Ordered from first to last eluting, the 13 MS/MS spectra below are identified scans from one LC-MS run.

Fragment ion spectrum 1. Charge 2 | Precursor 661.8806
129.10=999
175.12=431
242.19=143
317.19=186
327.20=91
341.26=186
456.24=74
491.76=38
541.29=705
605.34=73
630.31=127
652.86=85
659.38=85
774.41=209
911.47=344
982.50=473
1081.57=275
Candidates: {"LKVAHDALKGDR": 0.99}
Mods: none
Molecular formula: C57H99N19O17
Intensity explained: 69%
Taxon: Pseudomonas putida
Measured neutral mass: 1321.747 Da
Matched peaks: 541.29: y10++; 982.50: y9; 175.12: y1; 911.47: y8; 1081.57: y10; 774.41: y7; 341.26: b3; 242.19: b2; 652.86: prec-H2O++; 659.38: y6; 456.24: y8++; 605.34: y11++; 491.76: y9++

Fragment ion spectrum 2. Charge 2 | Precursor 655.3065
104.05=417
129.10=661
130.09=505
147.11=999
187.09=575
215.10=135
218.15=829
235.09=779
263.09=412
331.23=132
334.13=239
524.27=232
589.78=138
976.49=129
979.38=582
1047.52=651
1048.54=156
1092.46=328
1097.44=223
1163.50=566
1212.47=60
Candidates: {"MMAAC(+57.02)REELAK": 0.99}
Mods: carbamidomethylation on C5
Molecular formula: C52H92N16O17S3
Intensity explained: 85%
Taxon: Pseudomonas putida
Measured neutral mass: 1308.598 Da
Matched peaks: 147.11: y1; 218.15: y2; 235.09: a2; 129.10: y1-H2O; 1047.52: y9; 979.38: b8; 1163.50: b10; 130.09: y1-NH3; 104.05: imm. M; 263.09: b2; 1092.46: b9; 334.13: b3; 524.27: y9++; 331.23: y3; 976.49: y8

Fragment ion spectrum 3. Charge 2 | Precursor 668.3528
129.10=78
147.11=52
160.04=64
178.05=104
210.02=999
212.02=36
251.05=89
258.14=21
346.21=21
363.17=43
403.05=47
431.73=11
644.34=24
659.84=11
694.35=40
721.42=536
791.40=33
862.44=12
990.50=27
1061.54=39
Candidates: {"SRSEALFAQAQK": 0.90}
Mods: none
Molecular formula: C57H94N18O19
Intensity explained: 14%
Taxon: Pseudomonas putida
Measured neutral mass: 1334.691 Da
Matched peaks: 129.10: y1-H2O; 147.11: y1; 1061.54: b10; 791.40: b7; 990.50: b9; 644.34: b6; 258.14: y2-NH3; 346.21: y3; 862.44: b8; 659.84: prec-NH3++; 431.73: b8++

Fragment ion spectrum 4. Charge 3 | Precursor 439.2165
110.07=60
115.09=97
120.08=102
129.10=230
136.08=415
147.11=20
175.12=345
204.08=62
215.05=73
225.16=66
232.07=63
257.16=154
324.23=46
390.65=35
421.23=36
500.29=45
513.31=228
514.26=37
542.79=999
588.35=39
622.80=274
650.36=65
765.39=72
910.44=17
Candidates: {"AC(+57.02)GWNRAPIDR": 0.99}
Mods: carbamidomethylation on C2
Molecular formula: C55H86N20O16S
Intensity explained: 51%
Taxon: Pseudomonas putida
Measured neutral mass: 1314.628 Da
Matched peaks: 542.79: y9++; 175.12: y1; 622.80: y10++; 232.07: b2; 204.08: a2; 500.29: y4; 421.23: y7++

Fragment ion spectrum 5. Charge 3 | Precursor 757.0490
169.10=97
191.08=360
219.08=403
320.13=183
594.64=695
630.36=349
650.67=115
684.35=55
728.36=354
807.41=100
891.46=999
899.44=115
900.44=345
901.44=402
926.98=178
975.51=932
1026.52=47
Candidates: {"SMTPAPAEASAPKREDPAMLAK": 0.90}
Mods: none
Molecular formula: C96H161N27O32S2
Intensity explained: 66%
Taxon: Pseudomonas putida
Measured neutral mass: 2268.125 Da
Matched peaks: 891.46: y17++; 975.51: y19++; 219.08: b2; 191.08: a2; 630.36: y6; 320.13: b3; 926.98: y18++; 650.67: y19+++; 807.41: y15++; 169.10: int(PA); 684.35: y20+++

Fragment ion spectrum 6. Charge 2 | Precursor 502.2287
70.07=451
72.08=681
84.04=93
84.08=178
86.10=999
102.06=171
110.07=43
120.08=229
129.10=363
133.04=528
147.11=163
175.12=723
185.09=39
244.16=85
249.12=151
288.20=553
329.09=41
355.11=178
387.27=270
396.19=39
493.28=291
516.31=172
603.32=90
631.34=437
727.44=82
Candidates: {"(-17.03)-QTC(+57.02)DEVLR": 0.99}
Mods: cyclisation to pyroglutamate on the N-terminus and carbamidomethylation on C3
Molecular formula: C40H66N12O16S
Intensity explained: 69%
Taxon: Pseudomonas putida
Measured neutral mass: 1002.443 Da
Matched peaks: 86.10: imm. L/I; 175.12: y1; 72.08: imm. V; 288.20: y2; 133.04: imm. C(cam); 631.34: y5; 387.27: y3; 355.11: b3-H2O; 516.31: y4; 102.06: imm. E; 84.04: a1; 185.09: a2; 396.19: y6++

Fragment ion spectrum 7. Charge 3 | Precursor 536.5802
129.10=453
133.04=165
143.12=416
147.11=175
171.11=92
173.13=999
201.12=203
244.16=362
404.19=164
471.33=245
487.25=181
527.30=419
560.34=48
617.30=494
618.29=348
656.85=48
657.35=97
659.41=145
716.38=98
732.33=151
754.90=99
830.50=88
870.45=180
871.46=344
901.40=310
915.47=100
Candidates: {"C(+57.02)RGIMNC(+57.02)VNVC(+57.02)PK": 0.99}
Mods: carbamidomethylation on C1, carbamidomethylation on C7 and carbamidomethylation on C11
Molecular formula: C63H110N22O19S4
Intensity explained: 40%
Taxon: Pseudomonas putida
Measured neutral mass: 1606.719 Da
Matched peaks: 617.30: y5; 129.10: y1-H2O; 244.16: y2; 618.29: b5; 487.25: b4; 147.11: y1; 133.04: a1; 404.19: y3; 732.33: b6; 716.38: y6

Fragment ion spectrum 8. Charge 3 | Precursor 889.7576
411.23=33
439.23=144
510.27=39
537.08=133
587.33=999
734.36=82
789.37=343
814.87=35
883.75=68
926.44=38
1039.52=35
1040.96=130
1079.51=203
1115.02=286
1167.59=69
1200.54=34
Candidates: {"TSLHADEAFLDHYQLSHDPFAPR": 0.90}
Mods: none
Molecular formula: C120H171N33O37
Intensity explained: 95%
Taxon: Pseudomonas putida
Measured neutral mass: 2666.251 Da
Matched peaks: 587.33: y5; 789.37: y20+++; 1115.02: y19++; 1079.51: y18++; 439.23: b4; 1040.96: b18++; 734.36: y12++; 1167.59: y10; 883.75: prec-H2O+++; 510.27: b5; 926.44: y8; 1039.52: y9; 814.87: b14++; 1200.54: b11; 411.23: a4

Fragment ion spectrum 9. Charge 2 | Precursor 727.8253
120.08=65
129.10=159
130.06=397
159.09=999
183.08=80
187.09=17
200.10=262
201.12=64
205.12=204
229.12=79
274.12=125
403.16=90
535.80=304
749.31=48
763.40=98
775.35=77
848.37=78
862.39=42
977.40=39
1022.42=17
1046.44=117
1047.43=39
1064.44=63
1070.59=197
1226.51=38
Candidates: {"AQYGAEEVESWVS": 0.99}
Mods: none
Molecular formula: C64H91N15O24
Intensity explained: 62%
Taxon: Pseudomonas putida
Measured neutral mass: 1453.636 Da
Matched peaks: 159.09: imm. W; 200.10: b2; 205.12: y2; 274.12: int(SW); 1046.44: b10-H2O; 403.16: b4-NH3; 183.08: b2-NH3; 229.12: int(EV); 848.37: b8; 201.12: int(EV-CO); 1064.44: b10; 749.31: b7; 977.40: b9; 1047.43: b10-NH3

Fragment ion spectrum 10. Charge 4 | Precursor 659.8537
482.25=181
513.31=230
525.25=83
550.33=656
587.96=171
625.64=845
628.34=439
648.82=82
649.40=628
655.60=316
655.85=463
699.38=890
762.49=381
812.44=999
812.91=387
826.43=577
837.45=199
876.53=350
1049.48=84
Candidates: {"QREIVAEHGFELVDHNLVLYVR": 0.90}
Mods: none
Molecular formula: C119H186N34O34
Intensity explained: 59%
Taxon: Pseudomonas putida
Measured neutral mass: 2635.386 Da
Matched peaks: 625.64: b16+++; 550.33: y4; 649.40: y5; 826.43: b7; 655.85: prec-NH3++++ 13C; 762.49: y6; 876.53: y7; 655.60: prec-NH3++++; 837.45: y14++; 482.25: b8++; 648.82: b11++

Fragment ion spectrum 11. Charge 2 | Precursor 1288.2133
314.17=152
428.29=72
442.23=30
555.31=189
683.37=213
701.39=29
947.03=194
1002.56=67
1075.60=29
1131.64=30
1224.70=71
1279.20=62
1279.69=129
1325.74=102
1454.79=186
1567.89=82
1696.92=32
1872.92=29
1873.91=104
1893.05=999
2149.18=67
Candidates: {"ALELGAQPVEIETGPMELRLPAIK": 0.90}
Mods: none
Molecular formula: C115H195N29O35S
Intensity explained: 92%
Taxon: Pseudomonas putida
Measured neutral mass: 2574.412 Da
Matched peaks: 1893.05: y17; 683.37: b7; 947.03: y17++; 555.31: b6; 1454.79: y13; 314.17: b3; 1279.69: prec-NH3++; 1325.74: y12; 1567.89: y14; 428.29: y4; 1224.70: y11; 2149.18: y20; 1002.56: y18-NH3++; 1279.20: prec-H2O++; 1696.92: y15; 1131.64: y21++

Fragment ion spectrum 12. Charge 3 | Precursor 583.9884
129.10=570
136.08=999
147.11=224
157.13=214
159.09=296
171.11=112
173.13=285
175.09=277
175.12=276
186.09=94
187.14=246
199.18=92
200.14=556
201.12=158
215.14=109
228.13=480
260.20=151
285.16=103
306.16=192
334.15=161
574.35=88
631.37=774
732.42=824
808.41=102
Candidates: {"FWNVSGITLTGGLSGIK": 0.90}
Mods: none
Molecular formula: C81H128N20O23
Intensity explained: 51%
Taxon: Pseudomonas putida
Measured neutral mass: 1748.943 Da
Matched peaks: 732.42: y8; 631.37: y7; 129.10: y1-H2O; 228.13: int(GGL); 159.09: imm. W; 147.11: y1; 306.16: a2; 334.15: b2; 260.20: y2; 574.35: y6

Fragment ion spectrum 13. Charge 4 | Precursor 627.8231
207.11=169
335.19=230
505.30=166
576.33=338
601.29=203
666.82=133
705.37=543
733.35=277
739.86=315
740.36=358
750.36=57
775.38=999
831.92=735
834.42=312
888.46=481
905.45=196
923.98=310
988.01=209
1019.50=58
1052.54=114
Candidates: {"IGSFEQALIAFFNRDHAELMAK": 0.90}
Mods: none
Molecular formula: C114H174N30O32S
Intensity explained: 56%
Taxon: Pseudomonas putida
Measured neutral mass: 2507.263 Da
Matched peaks: 775.38: y13++; 831.92: y14++; 888.46: y15++; 740.36: y12++ 13C; 739.86: y12++; 733.35: b7; 988.01: y17++; 1052.54: y18++
Probably mixed in: WTLFAMLNAEEAGITSK (3+), giving 335.19: y3; 505.30: y5; 576.33: y6; 705.37: y7; 750.36: b6; 834.42: y8; 905.45: y9; 1019.50: y10

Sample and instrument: The origin of the sample is Pseudomonas putida KT2440. Sample conditions: strain: PaW85 (KT2440 isogenic); material: whole cells; genotype: truA deletion; medium: M9 glucose + casamino acids; time: mid-log phase. Digested with trypsin. Instrument of acquisition: LTQ Orbitrap XL.